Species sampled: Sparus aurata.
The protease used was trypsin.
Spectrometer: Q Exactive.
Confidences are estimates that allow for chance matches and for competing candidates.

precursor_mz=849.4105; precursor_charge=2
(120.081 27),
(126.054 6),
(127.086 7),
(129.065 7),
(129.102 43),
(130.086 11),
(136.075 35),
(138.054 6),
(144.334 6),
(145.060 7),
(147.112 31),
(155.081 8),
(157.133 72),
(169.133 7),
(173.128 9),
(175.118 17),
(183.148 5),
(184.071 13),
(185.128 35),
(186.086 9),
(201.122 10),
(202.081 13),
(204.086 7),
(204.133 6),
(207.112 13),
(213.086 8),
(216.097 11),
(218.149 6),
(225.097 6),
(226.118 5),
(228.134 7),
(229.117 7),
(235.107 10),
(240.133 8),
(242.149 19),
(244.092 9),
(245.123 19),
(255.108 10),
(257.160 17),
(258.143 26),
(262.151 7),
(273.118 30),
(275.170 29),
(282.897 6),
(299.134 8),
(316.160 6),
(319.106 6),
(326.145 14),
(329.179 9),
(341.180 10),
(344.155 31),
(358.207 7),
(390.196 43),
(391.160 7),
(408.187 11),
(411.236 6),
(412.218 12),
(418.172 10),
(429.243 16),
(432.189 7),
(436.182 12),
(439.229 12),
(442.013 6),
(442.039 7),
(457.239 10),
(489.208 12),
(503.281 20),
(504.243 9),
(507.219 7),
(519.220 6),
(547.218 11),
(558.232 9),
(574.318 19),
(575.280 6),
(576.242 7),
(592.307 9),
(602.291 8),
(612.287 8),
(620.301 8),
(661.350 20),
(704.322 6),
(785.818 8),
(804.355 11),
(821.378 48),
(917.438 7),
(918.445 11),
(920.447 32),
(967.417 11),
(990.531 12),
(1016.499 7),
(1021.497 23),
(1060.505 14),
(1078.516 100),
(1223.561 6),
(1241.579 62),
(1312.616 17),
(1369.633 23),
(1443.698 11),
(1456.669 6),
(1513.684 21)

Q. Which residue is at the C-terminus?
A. Lysine [K].

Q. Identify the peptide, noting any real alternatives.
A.
1) AIGSGAYGTVC(+57.02)SAIDQK	0.99

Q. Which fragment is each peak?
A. 129.065: int GA; 129.102: y1-H2O; 130.086: y1-NH3; 136.075: imm(Y); 145.060: int GS; 147.112: y1; 157.133: a2; 173.128: int TV-CO; 184.071: int GSG-H2O; 185.128: b2; 201.122: int TV; 202.081: int GSG; 207.112: int AY-CO; 216.097: int SGA; 229.117: int ID; 235.107: int AY; 242.149: b3; 244.092: int DQ; 257.160: y2-H2O; 258.143: y2-NH3; 273.118: int GSGA; 275.170: y2; 319.106: int C(+57.02)SA; 329.179: b4; 390.196: y3; 418.172: int GTVC(+57.02); 429.243: a6; 432.189: int C(+57.02)SAI; 439.229: b6-H2O; 457.239: b6; 503.281: y4; 574.318: y5; 592.307: a7; 602.291: b7-H2O; 612.287: y11-H2O²⁺; 620.301: b7; 661.350: y6; 804.355: y7-NH3; 821.378: y7; 920.447: y8; 1021.497: y9; 1060.505: y10-H2O; 1078.516: y10; 1223.561: y11-H2O; 1241.579: y11; 1312.616: y12; 1369.633: y13; 1456.669: y14; 1513.684: y15